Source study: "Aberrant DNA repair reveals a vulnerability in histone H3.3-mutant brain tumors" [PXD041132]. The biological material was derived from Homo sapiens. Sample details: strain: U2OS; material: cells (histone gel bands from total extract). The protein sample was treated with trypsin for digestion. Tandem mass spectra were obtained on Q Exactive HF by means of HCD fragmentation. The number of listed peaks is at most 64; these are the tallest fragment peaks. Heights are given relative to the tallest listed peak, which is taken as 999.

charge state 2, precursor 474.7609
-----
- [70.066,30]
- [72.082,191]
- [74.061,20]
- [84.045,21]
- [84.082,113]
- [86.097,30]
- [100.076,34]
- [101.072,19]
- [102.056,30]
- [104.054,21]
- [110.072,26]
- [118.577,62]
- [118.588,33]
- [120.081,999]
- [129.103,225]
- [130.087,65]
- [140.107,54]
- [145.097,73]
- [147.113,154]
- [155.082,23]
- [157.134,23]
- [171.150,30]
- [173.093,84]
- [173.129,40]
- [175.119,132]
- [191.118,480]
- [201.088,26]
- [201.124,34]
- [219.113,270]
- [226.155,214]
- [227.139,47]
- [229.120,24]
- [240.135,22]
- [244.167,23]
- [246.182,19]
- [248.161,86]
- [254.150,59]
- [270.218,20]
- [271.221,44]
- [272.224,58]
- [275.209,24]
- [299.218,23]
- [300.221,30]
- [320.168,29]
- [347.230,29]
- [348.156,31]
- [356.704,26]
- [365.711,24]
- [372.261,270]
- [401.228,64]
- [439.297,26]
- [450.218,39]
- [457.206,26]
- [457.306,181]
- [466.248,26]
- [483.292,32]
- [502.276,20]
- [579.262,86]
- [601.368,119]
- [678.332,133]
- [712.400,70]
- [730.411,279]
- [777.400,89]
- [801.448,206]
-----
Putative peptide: FAETQPKK
Assignment confidence: 0.99
Molecular formula: C43H69N11O13
Calculated monoisotopic mass: 947.5076 Da
Error: -0.4 ppm
Cleavages seen: 6 of 7
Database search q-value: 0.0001
Organism: Homo sapiens
Neutral mass: 947.507 Da
Fragment matches:
imm. P 70.066
imm. T 74.061
imm. E-18 84.045
imm. K-17 84.082
imm. Q 101.072
imm. E 102.056
imm. F 120.081
y1-18 129.103
y1-17 130.087
y1 147.113
internal AE-28 173.093
a2 191.118
internal AE 201.088
b2 219.113
internal PK 226.155
y2 275.209
b3 348.156
y6-18^2 356.704
y6^2 365.711
y3 372.261
y7^2 401.228
precursor-17^2 466.248
y4-17 483.292
y5 601.368
y6-18 712.400
y6 730.411
y7 801.448